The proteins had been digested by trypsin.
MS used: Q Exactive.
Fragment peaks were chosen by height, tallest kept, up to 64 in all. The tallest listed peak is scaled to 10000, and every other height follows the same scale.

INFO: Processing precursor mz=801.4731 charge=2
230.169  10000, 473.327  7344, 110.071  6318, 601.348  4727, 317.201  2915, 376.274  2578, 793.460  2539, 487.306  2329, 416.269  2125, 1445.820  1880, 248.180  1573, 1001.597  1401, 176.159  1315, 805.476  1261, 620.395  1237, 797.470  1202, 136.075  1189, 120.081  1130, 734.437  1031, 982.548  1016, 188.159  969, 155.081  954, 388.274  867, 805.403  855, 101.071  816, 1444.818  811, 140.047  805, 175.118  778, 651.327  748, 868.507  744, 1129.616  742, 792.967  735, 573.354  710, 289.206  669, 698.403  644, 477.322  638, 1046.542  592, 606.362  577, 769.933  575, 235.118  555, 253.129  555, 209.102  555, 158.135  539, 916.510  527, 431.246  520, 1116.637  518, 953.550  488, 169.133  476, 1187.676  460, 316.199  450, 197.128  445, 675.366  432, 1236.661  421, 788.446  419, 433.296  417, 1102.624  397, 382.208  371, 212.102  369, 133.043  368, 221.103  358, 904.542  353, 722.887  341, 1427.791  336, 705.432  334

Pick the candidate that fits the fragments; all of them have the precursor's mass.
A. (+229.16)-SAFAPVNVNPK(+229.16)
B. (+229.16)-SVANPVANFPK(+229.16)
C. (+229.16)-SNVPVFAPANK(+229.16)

Chosen: B ((+229.16)-SVANPVANFPK(+229.16)). In terms of matched b and y ions, the counts are 5 for A, 16 for B and 3 for C.

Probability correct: 0.99
Marked peaks: 120.08 [imm(F)], 169.13 [int(PV-CO)], 197.13 [int(PV)], 212.10 [int(NP)], 230.17 [cleaved tag], 289.21 [a(1)], 317.20 [b(1)], 376.27 [y(1)], 382.21 [int(VANP)], 388.27 [a(2)], 416.27 [b(2)], 473.33 [y(2)], 487.31 [b(3)], 573.35 [a(4)], 601.35 [b(4)], 620.40 [y(3)], 698.40 [b(5)], 734.44 [y(4)], 788.45 [y(5)-NH3], 797.47 [b(6)], 805.48 [y(5)], 868.51 [b(7)], 904.54 [y(6)], 982.55 [b(8)], 1001.60 [y(7)], 1129.62 [b(9)]